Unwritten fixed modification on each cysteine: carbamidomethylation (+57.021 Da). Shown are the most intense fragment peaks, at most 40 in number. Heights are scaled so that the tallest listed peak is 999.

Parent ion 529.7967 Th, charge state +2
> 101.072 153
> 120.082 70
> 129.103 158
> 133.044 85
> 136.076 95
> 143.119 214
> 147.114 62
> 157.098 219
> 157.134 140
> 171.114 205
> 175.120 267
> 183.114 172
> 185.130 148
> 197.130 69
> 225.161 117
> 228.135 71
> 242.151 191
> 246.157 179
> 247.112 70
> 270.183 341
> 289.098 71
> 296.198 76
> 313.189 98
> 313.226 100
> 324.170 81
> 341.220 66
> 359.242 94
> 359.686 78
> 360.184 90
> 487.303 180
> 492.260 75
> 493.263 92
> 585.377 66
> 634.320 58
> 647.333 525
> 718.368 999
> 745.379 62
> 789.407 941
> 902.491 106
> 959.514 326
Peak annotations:
* 175.120 = y1 +R
* 246.157 = y2 +A
* 359.242 = y3 +I
* 487.303 = y4 +Q
* 647.333 = y5 +C
* 324.170 = y5++
* 718.368 = y6 +A
* 359.686 = y6++
* 789.407 = y7 +A
* 902.491 = y8 +L
* 959.514 = y9 +G
* 157.098 = b2 +VG
* 270.183 = b3 +L
* 341.220 = b4 +A
* 129.103 = a2
* 313.226 = a4
* 143.119 = int. GL-CO
* 157.134 = int. LA-CO
* 171.114 = int. GL
* 185.130 = int. LA
* 242.151 = int. QI
* 289.098 = int. CQ
* 313.189 = int. QIA
* 101.072 = Q immonium
* 133.044 = C(cam) immonium
Top hit: VGLAACQIAR
Match probability: 99%
Mass error: +8.1 ppm
Matched intensity: 83%
Bond coverage: 9 of 9
Species: Homo sapiens

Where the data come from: Sample species: Homo sapiens. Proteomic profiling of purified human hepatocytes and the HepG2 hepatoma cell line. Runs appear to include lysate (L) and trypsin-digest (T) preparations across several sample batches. Recorded for this sample: method: Q Exactive, LC-MS/MS. The peptide ions were fragmented by HCD.